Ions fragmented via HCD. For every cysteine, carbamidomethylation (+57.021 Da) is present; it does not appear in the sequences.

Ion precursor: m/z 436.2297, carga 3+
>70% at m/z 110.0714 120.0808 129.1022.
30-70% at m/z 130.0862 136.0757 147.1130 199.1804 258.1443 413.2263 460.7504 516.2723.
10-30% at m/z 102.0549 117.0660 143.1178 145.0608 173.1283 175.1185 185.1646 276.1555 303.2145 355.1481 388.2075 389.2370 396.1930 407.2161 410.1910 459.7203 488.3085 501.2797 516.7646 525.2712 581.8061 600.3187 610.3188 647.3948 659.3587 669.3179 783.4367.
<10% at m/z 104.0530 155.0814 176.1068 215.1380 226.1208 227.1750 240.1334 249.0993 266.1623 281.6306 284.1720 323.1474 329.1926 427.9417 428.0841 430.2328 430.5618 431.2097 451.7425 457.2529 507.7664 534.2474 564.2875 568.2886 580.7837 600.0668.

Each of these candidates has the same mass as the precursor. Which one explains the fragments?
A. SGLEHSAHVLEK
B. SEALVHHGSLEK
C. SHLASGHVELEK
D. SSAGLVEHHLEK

Choose A, SGLEHSAHVLEK. The number of matched b and y ions is 15 for A, 7 for B, 7 for C and 7 for D.

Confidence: 99%
Identified fragments: 102.0549 -> imm(E), 110.0714 -> imm(H), 117.0660 -> a2, 129.1022 -> y1-H2O, 130.0862 -> y1-NH3, 145.0608 -> b2, 147.1130 -> y1, 240.1334 -> b3-H2O, 258.1443 -> b3, 276.1555 -> y2, 389.2370 -> y3, 407.2161 -> y11^3, 410.1910 -> b8^2, 430.2328 -> parent-H2O^3, 430.5618 -> parent-NH3^3, 451.7425 -> y8-H2O^2, 459.7203 -> b9^2, 460.7504 -> y8^2, 488.3085 -> y4, 516.2723 -> b10^2, 516.7646 -> y9-NH3^2, 525.2712 -> y9^2, 580.7837 -> b11^2, 581.8061 -> y10^2, 610.3188 -> y11^2, 783.4367 -> y7